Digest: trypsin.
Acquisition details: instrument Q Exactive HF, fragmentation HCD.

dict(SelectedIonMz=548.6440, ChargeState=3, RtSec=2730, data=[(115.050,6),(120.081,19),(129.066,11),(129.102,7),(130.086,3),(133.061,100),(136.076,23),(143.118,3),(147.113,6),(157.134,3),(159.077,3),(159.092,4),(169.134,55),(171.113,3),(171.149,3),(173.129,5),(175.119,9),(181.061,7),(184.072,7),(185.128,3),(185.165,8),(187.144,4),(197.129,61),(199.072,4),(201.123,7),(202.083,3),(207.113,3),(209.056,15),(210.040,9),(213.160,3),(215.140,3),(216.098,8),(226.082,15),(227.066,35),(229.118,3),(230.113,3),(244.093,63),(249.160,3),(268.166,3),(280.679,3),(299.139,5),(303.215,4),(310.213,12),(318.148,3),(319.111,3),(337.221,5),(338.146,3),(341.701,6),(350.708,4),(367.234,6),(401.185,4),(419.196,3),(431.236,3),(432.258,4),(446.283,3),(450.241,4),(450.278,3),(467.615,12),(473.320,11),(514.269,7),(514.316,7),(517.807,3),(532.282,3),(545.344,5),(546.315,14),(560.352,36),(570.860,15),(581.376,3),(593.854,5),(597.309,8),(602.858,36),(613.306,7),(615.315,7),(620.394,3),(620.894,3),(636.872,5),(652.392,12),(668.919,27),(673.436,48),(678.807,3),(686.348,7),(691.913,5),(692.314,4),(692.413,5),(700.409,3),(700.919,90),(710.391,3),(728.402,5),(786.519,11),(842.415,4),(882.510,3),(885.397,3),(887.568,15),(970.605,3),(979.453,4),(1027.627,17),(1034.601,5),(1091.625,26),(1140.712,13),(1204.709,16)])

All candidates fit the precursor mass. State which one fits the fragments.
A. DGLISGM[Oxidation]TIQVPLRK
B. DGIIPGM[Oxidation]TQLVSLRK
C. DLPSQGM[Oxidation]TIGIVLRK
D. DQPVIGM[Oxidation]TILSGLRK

Choose D, DQPVIGM[Oxidation]TILSGLRK.

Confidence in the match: secure, 99%
Peak annotations: y1 (147.113), y2 (303.215), y4 (473.320), y5 (560.352), y5^2+ (280.679), y6 (673.436), y6^2+ (337.221), y7 (786.519), y8 (887.568), y9 (1034.601), y9^2+ (517.807), y10 (1091.625), y10^2+ (546.315), y11 (1204.709), y11^2+ (602.858), y12^2+ (652.392), y13^2+ (700.919), y13^3+ (467.615), b2 (244.093), y1-18 (129.102), y1-17 (130.086), y9-64 (970.605), y10-64 (1027.627), y10-64^2+ (514.316), y11-64 (1140.712), y11-64^2+ (570.860), y11-18^2+ (593.854), y12-64^2+ (620.394), y13-64^2+ (668.919), y13-18^2+ (691.913), b2-18 (226.082), b2-17 (227.066), a2 (216.098), IG-28 internal (143.118), PV-28 internal (169.134), IG internal (171.113), LS-28 internal (173.129), VI-28 internal (185.165), TI-28 internal (187.144), PV internal (197.129), LS internal (201.123), VI internal (213.160), TI internal (215.140), PVI internal (310.213), IGM[Oxidation] internal (318.148), PVIG internal (367.234), IGM[Oxidation]T internal (419.196), PVIGM[Oxidation] internal (514.269), PVIGM[Oxidation]T internal (615.315), y12-64^2+ M+1 (620.894), y13-18^2+ M+1 (692.413)